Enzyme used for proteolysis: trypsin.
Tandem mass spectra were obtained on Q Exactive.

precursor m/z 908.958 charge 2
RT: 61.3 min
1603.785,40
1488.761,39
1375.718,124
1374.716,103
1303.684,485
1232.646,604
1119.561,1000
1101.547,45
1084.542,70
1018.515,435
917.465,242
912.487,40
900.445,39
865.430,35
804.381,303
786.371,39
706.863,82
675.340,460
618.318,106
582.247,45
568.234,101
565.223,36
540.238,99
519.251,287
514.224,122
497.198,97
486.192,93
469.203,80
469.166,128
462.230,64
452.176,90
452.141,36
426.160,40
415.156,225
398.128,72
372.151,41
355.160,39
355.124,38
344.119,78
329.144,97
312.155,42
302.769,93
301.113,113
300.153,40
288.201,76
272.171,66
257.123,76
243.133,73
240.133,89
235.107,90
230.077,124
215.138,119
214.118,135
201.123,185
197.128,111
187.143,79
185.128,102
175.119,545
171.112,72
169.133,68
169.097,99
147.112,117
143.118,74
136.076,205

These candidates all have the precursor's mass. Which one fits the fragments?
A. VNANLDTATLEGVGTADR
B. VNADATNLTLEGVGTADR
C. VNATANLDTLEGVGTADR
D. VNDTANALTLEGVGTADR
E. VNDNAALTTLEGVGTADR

E, namely VNDNAALTTLEGVGTADR.

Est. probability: 0.99
Interpreted peaks: 175.119 -> y1; 185.128 -> int(AL); 187.143 -> int(LT-28); 197.128 -> int(LT-18); 214.118 -> b2; 215.138 -> int(LT); 230.077 -> int(ND); 243.133 -> int(LE); 257.123 -> int(NAA); 300.153 -> int(LEG); 301.113 -> int(DNA); 329.144 -> b3; 344.119 -> int(NDN); 372.151 -> int(DNAA); 415.156 -> int(NDNA); 426.160 -> b4-17; 462.230 -> y4; 497.198 -> b5-17; 514.224 -> b5; 519.251 -> y5; 568.234 -> b6-17; 618.318 -> y6; 675.340 -> y7; 786.371 -> y8-18; 804.381 -> y8; 900.445 -> b9; 917.465 -> y9; 1018.515 -> y10; 1101.547 -> y11-18; 1119.561 -> y11; 1232.646 -> y12; 1303.684 -> y13; 1374.716 -> y14; 1375.718 -> y14 13C; 1488.761 -> y15; 1603.785 -> y16